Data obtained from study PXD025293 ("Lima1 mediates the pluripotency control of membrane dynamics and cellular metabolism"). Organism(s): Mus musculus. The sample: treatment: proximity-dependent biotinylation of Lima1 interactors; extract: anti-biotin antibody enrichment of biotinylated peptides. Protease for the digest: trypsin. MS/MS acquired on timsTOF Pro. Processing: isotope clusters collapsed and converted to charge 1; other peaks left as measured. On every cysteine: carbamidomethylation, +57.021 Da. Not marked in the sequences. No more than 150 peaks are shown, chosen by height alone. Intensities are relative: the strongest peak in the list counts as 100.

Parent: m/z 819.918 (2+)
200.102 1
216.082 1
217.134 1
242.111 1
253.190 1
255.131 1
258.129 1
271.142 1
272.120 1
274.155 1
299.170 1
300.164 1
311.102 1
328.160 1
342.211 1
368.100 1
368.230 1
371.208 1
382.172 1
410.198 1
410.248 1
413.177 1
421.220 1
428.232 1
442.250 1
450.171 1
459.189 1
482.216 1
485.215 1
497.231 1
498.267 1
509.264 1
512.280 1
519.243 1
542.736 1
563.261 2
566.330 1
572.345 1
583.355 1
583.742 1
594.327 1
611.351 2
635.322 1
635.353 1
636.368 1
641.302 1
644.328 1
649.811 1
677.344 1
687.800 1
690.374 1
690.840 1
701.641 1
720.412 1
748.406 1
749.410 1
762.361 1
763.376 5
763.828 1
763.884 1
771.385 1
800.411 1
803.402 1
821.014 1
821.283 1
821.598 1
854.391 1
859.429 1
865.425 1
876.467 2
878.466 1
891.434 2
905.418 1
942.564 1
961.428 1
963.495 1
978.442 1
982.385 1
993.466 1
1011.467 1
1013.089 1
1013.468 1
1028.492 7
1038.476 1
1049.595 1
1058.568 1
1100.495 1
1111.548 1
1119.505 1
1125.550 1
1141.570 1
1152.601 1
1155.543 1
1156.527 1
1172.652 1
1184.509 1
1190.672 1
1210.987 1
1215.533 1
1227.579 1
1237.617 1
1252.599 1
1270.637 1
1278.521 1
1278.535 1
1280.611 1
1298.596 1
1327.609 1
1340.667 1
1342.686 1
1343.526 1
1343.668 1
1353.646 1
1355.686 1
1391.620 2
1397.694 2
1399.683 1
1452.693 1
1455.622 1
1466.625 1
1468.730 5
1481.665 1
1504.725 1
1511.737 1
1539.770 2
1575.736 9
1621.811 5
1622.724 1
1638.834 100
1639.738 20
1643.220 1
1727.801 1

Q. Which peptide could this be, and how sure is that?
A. VAAGAQIHQSLLCDR [99%]

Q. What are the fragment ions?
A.
y3 450.171
y4 563.261
y6 763.376
y7 891.434
y8 1028.492
y9 1141.570
y10^2 635.322
y11 1340.667
y12 1397.694
y13 1468.730
y14 1539.770
b4 299.170
b6 498.267
b7 611.351
b8 748.406
b9 876.467
b10 963.495
y8-NH3 1011.467
y10-NH3 1252.599
y12-NH3^2 690.840
b7-NH3 594.327
b11-H2O 1058.568
a7 583.355
a8 720.412
parent 1638.834

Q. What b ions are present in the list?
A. b4, b6, b7, b8, b9 and b10.

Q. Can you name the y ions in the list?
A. y3, y4, y6, y7, y8, y9, y10, y11, y12, y13 and y14.

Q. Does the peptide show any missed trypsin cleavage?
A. The peptide contains none.

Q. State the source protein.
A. Translation initiation factor eIF2B subunit epsilon (Eif2b5, Q8CHW4), residues 398 to 412.